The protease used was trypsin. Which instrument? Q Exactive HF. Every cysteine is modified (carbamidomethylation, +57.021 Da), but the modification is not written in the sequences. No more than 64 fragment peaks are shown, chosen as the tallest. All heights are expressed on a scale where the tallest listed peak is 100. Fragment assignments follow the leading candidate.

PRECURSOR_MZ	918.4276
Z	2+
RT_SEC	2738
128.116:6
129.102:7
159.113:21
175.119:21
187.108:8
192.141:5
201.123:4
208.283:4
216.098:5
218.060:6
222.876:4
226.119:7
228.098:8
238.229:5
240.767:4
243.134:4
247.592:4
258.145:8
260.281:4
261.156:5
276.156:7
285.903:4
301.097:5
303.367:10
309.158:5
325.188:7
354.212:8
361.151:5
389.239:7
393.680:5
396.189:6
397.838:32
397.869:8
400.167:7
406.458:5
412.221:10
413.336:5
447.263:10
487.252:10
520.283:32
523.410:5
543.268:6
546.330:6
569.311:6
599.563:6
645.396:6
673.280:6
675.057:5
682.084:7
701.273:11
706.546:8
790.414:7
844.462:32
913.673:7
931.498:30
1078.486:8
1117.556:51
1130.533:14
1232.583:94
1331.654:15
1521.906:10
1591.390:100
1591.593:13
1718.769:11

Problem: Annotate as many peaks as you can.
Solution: 129.102 y1-H2O | 159.113 a2 | 187.108 b2 | 226.119 b3-H2O | 258.145 y2-H2O | 276.156 y2 | 325.188 internal PQV | 389.239 y3 | 412.221 internal SPQV | 520.283 y4 | 569.311 internal PQVMI | 844.462 y7 | 931.498 y8 | 1117.556 y10 | 1232.583 y11 | 1331.654 y12

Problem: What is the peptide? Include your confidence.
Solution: {"SVGCTVDGESPQVMIEK": "secure, 99%"}

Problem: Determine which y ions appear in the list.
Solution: y2, y3, y4, y7, y8, y10, y11 and y12.